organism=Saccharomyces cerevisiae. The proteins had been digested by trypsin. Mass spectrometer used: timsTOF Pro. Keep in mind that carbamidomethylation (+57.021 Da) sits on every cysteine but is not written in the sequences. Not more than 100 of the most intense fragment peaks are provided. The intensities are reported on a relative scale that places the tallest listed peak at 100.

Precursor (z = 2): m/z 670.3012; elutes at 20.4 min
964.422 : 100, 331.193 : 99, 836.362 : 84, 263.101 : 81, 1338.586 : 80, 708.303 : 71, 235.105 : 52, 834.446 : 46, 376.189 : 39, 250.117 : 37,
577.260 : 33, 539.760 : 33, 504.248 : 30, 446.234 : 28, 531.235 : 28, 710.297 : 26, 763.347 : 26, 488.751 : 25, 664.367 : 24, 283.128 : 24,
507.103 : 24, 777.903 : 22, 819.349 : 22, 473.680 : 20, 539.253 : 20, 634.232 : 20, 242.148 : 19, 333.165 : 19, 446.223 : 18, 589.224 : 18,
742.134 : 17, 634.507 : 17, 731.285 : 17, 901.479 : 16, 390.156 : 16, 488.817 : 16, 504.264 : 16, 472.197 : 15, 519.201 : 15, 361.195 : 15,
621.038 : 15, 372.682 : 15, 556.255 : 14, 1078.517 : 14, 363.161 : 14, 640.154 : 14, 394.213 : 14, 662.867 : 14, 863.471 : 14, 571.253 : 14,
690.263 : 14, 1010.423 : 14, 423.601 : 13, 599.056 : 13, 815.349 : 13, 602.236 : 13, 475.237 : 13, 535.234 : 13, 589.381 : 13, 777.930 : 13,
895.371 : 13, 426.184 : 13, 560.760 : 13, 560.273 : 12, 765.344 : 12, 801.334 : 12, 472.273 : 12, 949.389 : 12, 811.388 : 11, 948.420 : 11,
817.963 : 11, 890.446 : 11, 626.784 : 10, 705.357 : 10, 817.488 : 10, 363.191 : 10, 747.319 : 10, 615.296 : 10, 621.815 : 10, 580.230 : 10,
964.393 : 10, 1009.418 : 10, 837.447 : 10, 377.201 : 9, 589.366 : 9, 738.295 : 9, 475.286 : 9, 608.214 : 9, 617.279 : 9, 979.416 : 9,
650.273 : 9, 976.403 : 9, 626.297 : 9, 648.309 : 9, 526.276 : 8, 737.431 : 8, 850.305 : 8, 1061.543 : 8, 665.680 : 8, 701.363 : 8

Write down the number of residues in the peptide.
Number of residues: 11.

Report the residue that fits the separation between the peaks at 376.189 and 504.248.
The step is 128.059; glutamine (Q) has residue mass 128.059 and matches it.

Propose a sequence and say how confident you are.
DFIQQMMDPSK 99%

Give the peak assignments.
* 331.193 = y3
* 446.223 = y4
* 577.260 = y5
* 708.303 = y6
* 836.362 = y7
* 964.422 = y8
* 539.253 = y9^2
* 263.101 = b2
* 376.189 = b3
* 504.248 = b4
* 763.347 = b6
* 1009.418 = b8
* 819.349 = y7-NH3
* 235.105 = a2
* 519.201 = internal-QQMM

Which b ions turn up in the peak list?
b2, b3, b4, b6 and b8.

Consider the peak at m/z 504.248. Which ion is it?
The ion at m/z 504.248 is b4, corresponding to the first 4 residues (DFIQ), charge 1+.

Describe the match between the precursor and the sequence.
Calculation gives m/z 670.3047, hence an error of -5.2 ppm.

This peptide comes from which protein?
TATA-binding protein-associated factor MOT1 (MOT1, P32333), residues 1248 to 1258.